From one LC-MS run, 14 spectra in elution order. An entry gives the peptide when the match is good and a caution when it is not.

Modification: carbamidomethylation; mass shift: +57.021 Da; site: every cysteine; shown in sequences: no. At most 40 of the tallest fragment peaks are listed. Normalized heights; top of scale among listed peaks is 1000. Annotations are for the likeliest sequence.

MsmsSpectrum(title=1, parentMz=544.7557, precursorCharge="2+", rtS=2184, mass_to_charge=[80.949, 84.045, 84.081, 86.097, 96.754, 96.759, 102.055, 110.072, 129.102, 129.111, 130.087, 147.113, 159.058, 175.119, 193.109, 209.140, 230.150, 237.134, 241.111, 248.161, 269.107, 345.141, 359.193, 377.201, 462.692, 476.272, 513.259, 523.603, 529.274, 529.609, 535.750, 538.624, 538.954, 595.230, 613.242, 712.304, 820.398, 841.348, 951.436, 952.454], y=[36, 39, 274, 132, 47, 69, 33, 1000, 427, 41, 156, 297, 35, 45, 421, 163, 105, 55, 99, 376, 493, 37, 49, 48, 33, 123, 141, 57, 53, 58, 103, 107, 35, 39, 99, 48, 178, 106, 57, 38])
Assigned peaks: y1+ (147.113), y2+ (248.161), y3+ (377.201), y4+ (476.272), y7+ (820.398), y8+ (951.436), b2+ (269.107), b5+ (613.242), b6+ (712.304), b7+ (841.348), y1-H2O+ (129.102), y1-NH3+ (130.087), y2-H2O+ (230.150), y3-H2O+ (359.193), b5-H2O+ (595.230), b8-H2O++ (462.692), a2+ (241.111), prec-H2O++ (535.750), internal TQD (345.141), E-H2O immonium (84.045), K-NH3 immonium (84.081), E immonium (102.055), H immonium (110.072)
Peptide: HMTQDVETK
Chance of being right: 99%
Mods: none; Observed mass: 1087.497 Da

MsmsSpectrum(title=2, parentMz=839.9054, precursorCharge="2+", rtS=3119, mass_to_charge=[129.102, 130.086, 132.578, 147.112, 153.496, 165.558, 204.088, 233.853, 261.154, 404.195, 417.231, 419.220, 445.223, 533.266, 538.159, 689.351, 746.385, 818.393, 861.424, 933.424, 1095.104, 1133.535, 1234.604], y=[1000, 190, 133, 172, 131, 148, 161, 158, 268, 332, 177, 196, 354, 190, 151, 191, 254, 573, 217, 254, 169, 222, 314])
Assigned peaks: y1+ (147.112), y2+ (261.154), y4+ (419.220), y5+ (533.266), y7+ (689.351), y8+ (818.393), y9+ (933.424), y11+ (1133.535), y12+ (1234.604), b4+ (445.223), b7+ (746.385), b8+ (861.424), y1-H2O+ (129.102), y1-NH3+ (130.086)
Peptide: KGCVTTVDEGVNSANK
Chance of being right: 99%
Mods: only the fixed ones; Observed mass: 1677.796 Da

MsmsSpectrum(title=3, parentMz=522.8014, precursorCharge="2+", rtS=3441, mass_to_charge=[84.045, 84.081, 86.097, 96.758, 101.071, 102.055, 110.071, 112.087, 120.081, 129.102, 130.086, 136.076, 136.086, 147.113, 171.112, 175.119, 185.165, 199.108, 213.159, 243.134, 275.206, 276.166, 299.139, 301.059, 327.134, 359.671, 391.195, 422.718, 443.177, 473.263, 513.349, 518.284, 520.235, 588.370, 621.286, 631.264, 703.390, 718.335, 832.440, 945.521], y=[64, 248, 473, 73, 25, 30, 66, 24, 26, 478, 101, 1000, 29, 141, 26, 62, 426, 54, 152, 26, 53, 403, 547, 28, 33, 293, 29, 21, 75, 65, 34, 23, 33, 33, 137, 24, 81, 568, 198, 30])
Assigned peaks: y1+ (147.113), y2+ (275.206), y5+ (588.370), y6+ (703.390), y7+ (832.440), y8+ (945.521), y8++ (473.263), b2+ (213.159), y1-H2O+ (129.102), y1-NH3+ (130.086), a2+ (185.165), E-H2O immonium (84.045), K-NH3 immonium (84.081), L/I immonium (86.097), E immonium (102.055)
Peptide: VLEDAELKK
Chance of being right: 99%
Mods: none; Observed mass: 1043.588 Da
Further peaks fit a co-eluting peptide: YYPTEDTR, 2+, precursor 522.74. Ions: y1+ (175.119), y2+ (276.166), b2+ (327.134), y3+ (391.195), y4+ (520.235), y5+ (621.286), y6+ (718.335)

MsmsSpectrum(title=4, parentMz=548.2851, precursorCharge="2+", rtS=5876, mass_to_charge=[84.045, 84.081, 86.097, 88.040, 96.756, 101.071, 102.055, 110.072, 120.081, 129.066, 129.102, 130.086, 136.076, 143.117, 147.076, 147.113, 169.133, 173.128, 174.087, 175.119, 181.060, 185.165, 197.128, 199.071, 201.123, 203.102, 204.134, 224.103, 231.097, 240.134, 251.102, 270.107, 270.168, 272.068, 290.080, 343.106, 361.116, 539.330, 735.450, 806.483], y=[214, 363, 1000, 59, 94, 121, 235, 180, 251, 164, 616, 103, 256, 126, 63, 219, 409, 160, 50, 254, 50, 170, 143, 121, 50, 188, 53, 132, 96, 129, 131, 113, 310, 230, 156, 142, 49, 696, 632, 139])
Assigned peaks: y1+ (175.119), y5+ (539.330), y5++ (270.168), y7+ (735.450), y8+ (806.483), b2+ (290.080), b3+ (361.116), b2-H2O+ (272.068), b3-H2O+ (343.106), a1+ (102.055), E-H2O immonium (84.045)
Peptide: ECAPVPPAVR
Chance of being right: 90%
Mods: only the fixed ones; Observed mass: 1094.556 Da

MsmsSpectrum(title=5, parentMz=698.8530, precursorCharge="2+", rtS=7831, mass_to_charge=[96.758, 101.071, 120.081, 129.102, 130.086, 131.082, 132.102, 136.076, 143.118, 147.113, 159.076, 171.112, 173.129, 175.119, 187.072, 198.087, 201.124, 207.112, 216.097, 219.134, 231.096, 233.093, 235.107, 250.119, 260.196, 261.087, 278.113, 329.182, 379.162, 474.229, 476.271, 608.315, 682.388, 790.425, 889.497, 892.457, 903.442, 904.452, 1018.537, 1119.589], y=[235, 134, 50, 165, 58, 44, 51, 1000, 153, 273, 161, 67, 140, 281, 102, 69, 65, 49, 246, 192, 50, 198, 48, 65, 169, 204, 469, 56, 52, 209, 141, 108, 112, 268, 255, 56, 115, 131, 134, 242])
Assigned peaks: y1+ (147.113), y2+ (260.196), y4+ (476.271), y7+ (790.425), y8+ (889.497), y9+ (1018.537), y10+ (1119.589), b2+ (278.113), b3+ (379.162), y1-H2O+ (129.102), y1-NH3+ (130.086), y11-H2O++ (608.315), b2-NH3+ (261.087), a2+ (250.119), internal IS-CO (173.129), internal NT-H2O (198.087), internal IS (201.124), internal NT (216.097), internal TE (231.096), Y immonium (136.076)
Peptide: YNTEVSNISEIK
Chance of being right: 99%
Mods: none; Observed mass: 1395.691 Da

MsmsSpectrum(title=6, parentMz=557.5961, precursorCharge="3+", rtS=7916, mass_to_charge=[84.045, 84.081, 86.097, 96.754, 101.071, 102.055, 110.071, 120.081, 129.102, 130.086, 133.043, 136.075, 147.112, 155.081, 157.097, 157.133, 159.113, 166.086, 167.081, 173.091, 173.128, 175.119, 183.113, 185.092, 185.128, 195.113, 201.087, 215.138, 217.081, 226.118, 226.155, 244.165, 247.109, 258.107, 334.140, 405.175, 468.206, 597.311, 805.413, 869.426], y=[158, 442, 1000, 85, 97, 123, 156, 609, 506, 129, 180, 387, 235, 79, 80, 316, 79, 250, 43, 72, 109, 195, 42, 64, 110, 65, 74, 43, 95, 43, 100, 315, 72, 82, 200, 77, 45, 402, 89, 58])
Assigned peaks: y1+ (147.112), y2+ (244.165), b2+ (185.092), y1-H2O+ (129.102), y1-NH3+ (130.086), y2-H2O+ (226.155), b2-H2O+ (167.081), b5-H2O+ (468.206), a2+ (157.097), E-H2O immonium (84.045), K-NH3 immonium (84.081), L/I immonium (86.097), E immonium (102.055), F immonium (120.081), C(cam) immonium (133.043), Y immonium (136.075)
Peptide: PSEATFCYDDKLPK
Chance of being right: 60%
Observed mass: 1669.766 Da

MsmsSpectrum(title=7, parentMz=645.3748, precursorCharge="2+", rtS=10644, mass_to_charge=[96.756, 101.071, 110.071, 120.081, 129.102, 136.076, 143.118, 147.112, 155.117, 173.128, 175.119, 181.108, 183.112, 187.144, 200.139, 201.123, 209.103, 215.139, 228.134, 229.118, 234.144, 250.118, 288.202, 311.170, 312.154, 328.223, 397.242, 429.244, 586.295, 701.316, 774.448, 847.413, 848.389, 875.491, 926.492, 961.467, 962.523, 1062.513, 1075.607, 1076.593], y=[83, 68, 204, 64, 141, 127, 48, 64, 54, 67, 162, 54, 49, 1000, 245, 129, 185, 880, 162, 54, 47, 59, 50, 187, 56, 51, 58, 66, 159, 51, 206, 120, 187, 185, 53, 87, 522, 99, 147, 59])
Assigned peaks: y1+ (175.119), y2+ (288.202), y7+ (774.448), y8+ (875.491), y9+ (962.523), y10+ (1075.607), b2+ (215.139), b3+ (328.223), y8-H2O++ (429.244), b4-H2O+ (397.242), a2+ (187.144), internal IS-CO (173.128), internal IS-H2O (183.112), internal IS (201.123), Q immonium (101.071)
Peptide: TLISTGSQLTLR
Chance of being right: 99%
Mods: none; Observed mass: 1288.735 Da

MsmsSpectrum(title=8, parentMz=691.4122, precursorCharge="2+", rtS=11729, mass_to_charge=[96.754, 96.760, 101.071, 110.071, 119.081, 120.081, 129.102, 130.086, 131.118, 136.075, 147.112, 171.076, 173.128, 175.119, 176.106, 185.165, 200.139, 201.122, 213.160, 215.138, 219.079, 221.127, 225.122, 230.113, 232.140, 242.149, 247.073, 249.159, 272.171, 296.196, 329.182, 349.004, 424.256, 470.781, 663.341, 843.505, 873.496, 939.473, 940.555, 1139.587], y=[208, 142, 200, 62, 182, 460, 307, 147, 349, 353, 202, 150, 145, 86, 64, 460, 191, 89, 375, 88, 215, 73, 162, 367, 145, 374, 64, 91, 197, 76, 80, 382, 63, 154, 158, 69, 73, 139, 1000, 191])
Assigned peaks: y1+ (175.119), y2+ (232.140), y9+ (843.505), y10+ (940.555), y10++ (470.781), b2+ (213.160), b3-H2O+ (296.196), b4-H2O+ (424.256), a2+ (185.165), internal LAG (242.149), Q immonium (101.071)
Peptide: VITQPGGSLLLAGR
Chance of being right: 90%
Mods: none; Observed mass: 1380.810 Da

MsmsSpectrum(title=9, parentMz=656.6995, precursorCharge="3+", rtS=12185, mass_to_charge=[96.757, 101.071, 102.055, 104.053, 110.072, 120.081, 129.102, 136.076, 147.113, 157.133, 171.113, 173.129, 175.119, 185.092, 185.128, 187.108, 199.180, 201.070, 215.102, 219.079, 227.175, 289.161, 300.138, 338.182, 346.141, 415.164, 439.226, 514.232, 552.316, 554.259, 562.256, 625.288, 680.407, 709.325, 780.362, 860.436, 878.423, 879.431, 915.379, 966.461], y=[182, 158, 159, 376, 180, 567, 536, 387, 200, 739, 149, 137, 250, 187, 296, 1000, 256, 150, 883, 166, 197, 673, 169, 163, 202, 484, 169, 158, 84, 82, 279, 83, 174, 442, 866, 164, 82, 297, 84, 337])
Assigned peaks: y1+ (147.113), y7+ (878.423), b6+ (680.407), y1-H2O+ (129.102), Q immonium (101.071), E immonium (102.055), M immonium (104.053)
Peptide: KIPVNQIPSIEEVNM[+15.9949]IK
Chance of being right: 60%
Observed mass: 1967.077 Da
Further peaks fit a co-eluting peptide: DVMSVAFSADNR, 2+, precursor 656.30. Ions: y1+ (175.119), b2+ (215.102), y2+ (289.161), b3+ (346.141), y5+ (562.256), y6+ (709.325), y7+ (780.362), y8+ (879.431), y9+ (966.461)

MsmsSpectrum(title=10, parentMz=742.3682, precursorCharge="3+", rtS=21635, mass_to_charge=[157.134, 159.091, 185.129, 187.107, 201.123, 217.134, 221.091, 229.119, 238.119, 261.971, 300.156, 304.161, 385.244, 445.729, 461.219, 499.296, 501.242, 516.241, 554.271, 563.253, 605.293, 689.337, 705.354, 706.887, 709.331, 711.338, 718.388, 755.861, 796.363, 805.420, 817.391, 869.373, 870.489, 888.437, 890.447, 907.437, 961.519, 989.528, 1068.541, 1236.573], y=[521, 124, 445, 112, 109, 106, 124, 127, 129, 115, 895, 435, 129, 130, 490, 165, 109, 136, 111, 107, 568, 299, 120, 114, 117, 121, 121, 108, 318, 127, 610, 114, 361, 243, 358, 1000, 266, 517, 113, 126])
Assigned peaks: y6+ (689.337), y8+ (817.391), y9+ (888.437), y12+ (1236.573), b7+ (890.447), b7++ (445.729), b8+ (989.528), y2-NH3+ (201.123), y4-NH3+ (501.242), a8+ (961.519), W immonium (159.091)
Peptide: LFRPDNFVYGQAGAGNNWAK
Chance of being right: 90%
Mods: none; Observed mass: 2224.083 Da

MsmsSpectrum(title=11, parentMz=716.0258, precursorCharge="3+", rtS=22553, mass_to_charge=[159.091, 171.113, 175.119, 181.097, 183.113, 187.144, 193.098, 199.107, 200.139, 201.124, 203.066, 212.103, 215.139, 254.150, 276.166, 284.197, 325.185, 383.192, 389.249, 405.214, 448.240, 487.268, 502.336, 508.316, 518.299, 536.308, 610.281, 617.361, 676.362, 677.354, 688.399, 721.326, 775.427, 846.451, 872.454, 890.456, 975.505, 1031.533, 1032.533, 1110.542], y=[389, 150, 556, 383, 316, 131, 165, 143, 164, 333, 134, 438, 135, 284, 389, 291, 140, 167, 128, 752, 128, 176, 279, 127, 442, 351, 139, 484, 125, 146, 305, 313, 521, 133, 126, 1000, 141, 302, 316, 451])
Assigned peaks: y1+ (175.119), y2+ (276.166), y3+ (389.249), y4+ (502.336), y5+ (617.361), y6+ (688.399), y7+ (775.427), y8+ (890.456), y10+ (1110.542), b5+ (536.308), y8-H2O+ (872.454), b4-H2O+ (405.214), b5-H2O+ (518.299), a5+ (508.316), internal PT-CO (171.113), internal PT-H2O (181.097), internal IS-H2O (183.113), internal TI-CO (187.144), internal PT (199.107), internal IS (201.124), internal SD (203.066), internal TI (215.139)
Peptide: [-17.0265]-QLPTIISDNAGYDSADLITR
Chance of being right: 99%
Mods: cyclisation to pyroglutamate on the N-terminus; Observed mass: 2145.056 Da

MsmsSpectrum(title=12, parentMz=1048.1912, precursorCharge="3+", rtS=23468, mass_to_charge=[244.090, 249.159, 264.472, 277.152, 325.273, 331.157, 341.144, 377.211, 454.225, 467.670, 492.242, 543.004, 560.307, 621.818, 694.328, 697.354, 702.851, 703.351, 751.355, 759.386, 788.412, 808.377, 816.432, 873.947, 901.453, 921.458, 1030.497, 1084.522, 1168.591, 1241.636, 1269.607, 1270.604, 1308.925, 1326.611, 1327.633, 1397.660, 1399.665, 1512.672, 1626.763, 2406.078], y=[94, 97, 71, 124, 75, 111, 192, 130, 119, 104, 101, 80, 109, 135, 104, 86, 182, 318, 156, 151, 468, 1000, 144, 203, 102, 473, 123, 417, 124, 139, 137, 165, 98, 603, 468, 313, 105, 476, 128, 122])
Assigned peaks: y3+ (377.211), y4+ (492.242), y6+ (694.328), y7+ (751.355), y8+ (808.377), y9+ (921.458), y10+ (1084.522), y12+ (1269.607), y13+ (1326.611), y14+ (1397.660), y15+ (1512.672), b3+ (331.157), b5+ (560.307), b7+ (788.412), b11+ (1241.636), b12++ (702.851), b13++ (759.386), internal DQ (244.090), internal IY-CO (249.159), internal IY (277.152), internal PDQ (341.144), internal PDQI (454.225), y12+ M+1 (1270.604)
Peptide: KSDTKLDPDQIYLLDAGGQYLGGTTDTTR
Chance of being right: 99%
Mods: none; Observed mass: 3141.552 Da

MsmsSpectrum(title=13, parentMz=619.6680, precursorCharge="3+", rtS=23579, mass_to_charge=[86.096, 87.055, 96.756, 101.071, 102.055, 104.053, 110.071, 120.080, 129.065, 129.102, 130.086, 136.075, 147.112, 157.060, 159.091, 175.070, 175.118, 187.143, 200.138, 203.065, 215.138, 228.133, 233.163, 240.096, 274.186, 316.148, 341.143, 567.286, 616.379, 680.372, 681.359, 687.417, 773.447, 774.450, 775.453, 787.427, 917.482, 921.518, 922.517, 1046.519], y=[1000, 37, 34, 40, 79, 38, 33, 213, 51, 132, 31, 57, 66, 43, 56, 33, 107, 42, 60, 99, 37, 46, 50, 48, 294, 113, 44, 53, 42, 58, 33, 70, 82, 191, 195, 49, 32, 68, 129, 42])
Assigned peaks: y1+ (147.112), y7+ (917.482), y8+ (1046.519), y1-H2O+ (129.102), y1-NH3+ (130.086), b2-NH3+ (240.096), b3-NH3+ (341.143), b5-H2O+ (567.286), b6-H2O+ (680.372), b6-NH3+ (681.359), b8-H2O+ (922.517), a1+ (101.071), internal TL-CO (187.143), internal LN-CO (200.138), internal TL (215.138), internal LN (228.133), L/I immonium (86.096), N immonium (87.055), E immonium (102.055), W immonium (159.091)
Peptide: QQTLNLLENWDNLKK
Chance of being right: 60%
Observed mass: 1855.982 Da

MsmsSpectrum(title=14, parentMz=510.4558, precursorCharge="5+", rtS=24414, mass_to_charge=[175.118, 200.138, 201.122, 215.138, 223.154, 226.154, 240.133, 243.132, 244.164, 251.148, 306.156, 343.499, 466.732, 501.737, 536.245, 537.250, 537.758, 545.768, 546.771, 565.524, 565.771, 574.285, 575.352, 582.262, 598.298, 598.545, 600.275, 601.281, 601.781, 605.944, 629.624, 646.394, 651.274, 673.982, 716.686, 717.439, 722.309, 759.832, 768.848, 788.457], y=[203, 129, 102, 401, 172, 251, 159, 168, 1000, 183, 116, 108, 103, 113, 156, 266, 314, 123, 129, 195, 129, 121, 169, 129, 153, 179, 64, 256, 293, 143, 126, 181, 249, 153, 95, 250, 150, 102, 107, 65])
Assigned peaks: y2+ (244.164), y5+ (575.352), y6+ (646.394), y7+ (717.439), y19+++ (673.982), y20+++ (716.686), y2-H2O+ (226.154)
Peptide: SALEKDDSTASHSFAFHAAAFLPK
Chance of being right: 90%
Mods: none; Observed mass: 2547.243 Da

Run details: The sample was taken from Trichoplax sp. H2. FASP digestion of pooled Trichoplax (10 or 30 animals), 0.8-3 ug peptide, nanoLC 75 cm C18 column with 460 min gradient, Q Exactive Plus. Sample details: material: whole animals. Protein cleavage by trypsin. Fragmentation mode: HCD.